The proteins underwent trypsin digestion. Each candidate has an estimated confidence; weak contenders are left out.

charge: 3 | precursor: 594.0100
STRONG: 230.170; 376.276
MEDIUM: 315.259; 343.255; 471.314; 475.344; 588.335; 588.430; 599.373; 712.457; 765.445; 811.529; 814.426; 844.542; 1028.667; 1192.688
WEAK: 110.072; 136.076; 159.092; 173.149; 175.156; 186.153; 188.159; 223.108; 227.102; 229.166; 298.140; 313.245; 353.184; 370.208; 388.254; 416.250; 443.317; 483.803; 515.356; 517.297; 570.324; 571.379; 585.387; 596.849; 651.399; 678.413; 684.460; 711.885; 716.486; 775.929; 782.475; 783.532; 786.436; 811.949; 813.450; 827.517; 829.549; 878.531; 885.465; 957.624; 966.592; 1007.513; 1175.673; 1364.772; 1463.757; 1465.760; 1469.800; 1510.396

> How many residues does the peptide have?
A total of 11 residues.

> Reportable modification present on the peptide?
Yes, the peptide has a TMT 6/10/11-plex tag on the N-terminus and a TMT 6/10/11-plex tag on K11.

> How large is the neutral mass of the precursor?
It comes to 1779.008 Da, via (m/z − 1.00728) × 3.

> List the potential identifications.
[TMT6plex]-WTAPEAISYRK[TMT6plex]
Est. probability: 99%

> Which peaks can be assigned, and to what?
y1 at 376.276, y4 at 782.475, y6 at 966.592, y6++ at 483.803, y8 at 1192.688, y8++ at 596.849, y10 at 1364.772, b1 at 416.250, b2 at 517.297, b3 at 588.335, b5 at 814.426, b6 at 885.465, y2-NH3 at 515.356, y3-NH3 at 678.413, y4-NH3 at 765.445, y5-NH3 at 878.531, y8-NH3 at 1175.673, b3-H2O at 570.324, a1 at 388.254, a5 at 786.436, internal APE at 298.140, Imm-Y at 136.076, Imm-W at 159.092, whole tag at 230.170